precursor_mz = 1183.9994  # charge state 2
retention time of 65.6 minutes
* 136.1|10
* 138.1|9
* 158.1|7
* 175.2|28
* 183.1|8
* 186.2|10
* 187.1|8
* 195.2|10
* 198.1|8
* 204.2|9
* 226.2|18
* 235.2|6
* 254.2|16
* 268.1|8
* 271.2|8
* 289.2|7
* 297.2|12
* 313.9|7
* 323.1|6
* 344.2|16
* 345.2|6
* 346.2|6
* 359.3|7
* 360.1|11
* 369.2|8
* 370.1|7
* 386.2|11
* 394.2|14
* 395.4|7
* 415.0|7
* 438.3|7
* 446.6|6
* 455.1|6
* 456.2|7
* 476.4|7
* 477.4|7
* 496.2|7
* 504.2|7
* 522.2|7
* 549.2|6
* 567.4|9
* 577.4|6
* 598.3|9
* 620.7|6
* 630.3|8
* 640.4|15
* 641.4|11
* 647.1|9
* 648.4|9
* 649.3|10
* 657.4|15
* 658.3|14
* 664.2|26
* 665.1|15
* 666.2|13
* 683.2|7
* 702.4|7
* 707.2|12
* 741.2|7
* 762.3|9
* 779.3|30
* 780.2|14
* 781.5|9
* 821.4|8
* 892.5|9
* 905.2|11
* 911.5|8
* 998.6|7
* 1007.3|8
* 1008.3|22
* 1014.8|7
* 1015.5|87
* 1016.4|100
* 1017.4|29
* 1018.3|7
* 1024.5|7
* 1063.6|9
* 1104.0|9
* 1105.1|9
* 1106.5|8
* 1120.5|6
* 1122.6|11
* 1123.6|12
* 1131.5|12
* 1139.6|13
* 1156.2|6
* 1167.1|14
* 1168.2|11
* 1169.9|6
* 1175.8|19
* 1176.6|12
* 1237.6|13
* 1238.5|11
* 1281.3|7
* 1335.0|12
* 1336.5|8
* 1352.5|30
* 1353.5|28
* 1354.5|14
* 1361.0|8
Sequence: NRDYDDIDDDDPFNPQAWR
ID confidence: 99%
Monoisotopic mass: 2365.9836 Da; Share of listed intensity explained: 33%; Bonds covered: 12 of 18; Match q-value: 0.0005; Observed mass: 2365.984 Da
Peak identities:
136.1,imm(Y)
158.1,y1-NH3
175.2,y1
254.2,b2-NH3
271.2,b2
369.2,b3-NH3
386.2,b3
549.2,b4
657.4,y5
664.2,b5
665.1,b5 isotope
762.3,b6-NH3
779.3,b6
780.2,b6 isotope
892.5,b7
1007.3,b8
1015.5,y8
1122.6,b9
1237.6,b10
1238.5,b10 isotope
1352.5,b11
1353.5,b11 isotope

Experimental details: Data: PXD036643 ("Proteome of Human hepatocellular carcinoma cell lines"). Organism(s): Homo sapiens. Digest: trypsin. Instrument: Q Exactive HF (fragmentation by HCD). Fragments were measured at unit resolution, so match them within 0.5 m/z.